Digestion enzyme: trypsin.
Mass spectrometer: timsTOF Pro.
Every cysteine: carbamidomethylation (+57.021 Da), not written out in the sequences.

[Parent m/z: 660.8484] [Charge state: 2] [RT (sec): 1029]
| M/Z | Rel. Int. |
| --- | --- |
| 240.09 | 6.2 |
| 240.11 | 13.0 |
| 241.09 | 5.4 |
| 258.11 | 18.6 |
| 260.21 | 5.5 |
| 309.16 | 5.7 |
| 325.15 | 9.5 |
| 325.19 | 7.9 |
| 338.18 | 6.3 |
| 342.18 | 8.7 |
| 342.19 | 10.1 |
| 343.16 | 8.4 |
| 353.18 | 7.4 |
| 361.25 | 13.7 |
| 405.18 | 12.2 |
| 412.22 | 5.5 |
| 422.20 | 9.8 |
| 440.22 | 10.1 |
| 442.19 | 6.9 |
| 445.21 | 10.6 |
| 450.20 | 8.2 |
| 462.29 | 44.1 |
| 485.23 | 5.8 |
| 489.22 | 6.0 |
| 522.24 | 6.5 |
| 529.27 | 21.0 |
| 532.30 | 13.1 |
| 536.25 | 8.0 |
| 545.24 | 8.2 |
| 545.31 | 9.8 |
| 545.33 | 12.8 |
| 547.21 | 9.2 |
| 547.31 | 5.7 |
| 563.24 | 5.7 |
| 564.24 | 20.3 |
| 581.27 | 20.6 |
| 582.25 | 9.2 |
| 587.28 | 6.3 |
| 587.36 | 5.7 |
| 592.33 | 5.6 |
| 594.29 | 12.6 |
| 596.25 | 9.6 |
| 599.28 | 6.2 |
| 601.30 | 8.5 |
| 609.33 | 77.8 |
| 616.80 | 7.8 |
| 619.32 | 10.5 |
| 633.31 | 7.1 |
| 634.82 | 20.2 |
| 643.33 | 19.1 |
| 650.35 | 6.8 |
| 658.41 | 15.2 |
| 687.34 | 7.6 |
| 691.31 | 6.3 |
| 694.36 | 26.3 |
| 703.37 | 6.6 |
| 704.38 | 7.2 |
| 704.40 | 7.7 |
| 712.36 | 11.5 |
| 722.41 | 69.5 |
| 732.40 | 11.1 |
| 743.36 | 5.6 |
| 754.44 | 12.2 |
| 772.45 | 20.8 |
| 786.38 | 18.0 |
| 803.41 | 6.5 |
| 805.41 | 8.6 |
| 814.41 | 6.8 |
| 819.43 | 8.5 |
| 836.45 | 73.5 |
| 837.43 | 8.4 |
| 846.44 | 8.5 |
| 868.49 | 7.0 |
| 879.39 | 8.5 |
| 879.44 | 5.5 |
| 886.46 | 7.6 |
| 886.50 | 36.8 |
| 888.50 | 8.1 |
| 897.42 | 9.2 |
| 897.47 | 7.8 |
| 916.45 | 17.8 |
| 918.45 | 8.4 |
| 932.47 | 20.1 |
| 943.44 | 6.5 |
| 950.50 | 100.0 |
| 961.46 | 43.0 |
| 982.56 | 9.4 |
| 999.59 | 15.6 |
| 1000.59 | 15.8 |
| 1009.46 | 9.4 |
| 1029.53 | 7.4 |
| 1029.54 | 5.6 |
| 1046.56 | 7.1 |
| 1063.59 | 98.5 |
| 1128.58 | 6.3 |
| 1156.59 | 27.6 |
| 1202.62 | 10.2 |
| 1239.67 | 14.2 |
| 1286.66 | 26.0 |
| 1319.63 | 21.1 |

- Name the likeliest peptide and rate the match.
  EQLNNLM[+15.9949]TTLK 99%

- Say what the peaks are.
  b2-H2O 240.09, b2 258.11, int. LNN 342.18, b3-H2O 353.18, y3 361.25, y4 462.29, b4 485.23, y9++ 532.30, y5-CH4SO 545.33, b5-H2O 581.27, b5-NH3 582.25, b5 599.28, y5 609.33, b6-H2O 694.36, y6-H2O 704.40, b6 712.36, y6 722.41, y7-CH4SO 772.45, y7-NH3 819.43, y7 836.45, y8-CH4SO 886.50, y8-H2O 932.47, b8-NH3 943.44, y8 950.50, y9-CH4SO 999.59, y9-CH4SO iso1 1000.59, y9-NH3 1046.56, y9 1063.59, b10-H2O 1156.59

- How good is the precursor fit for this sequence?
  With a calculated m/z of 660.8450, the error comes to +5.1 ppm.

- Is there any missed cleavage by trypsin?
  No.

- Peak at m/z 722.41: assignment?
  mz=722.41; ion=y6; description=the last 6 residues (LMTTLK), charge 1+

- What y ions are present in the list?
  y3, y4, y5, y6, y7, y8 and y9.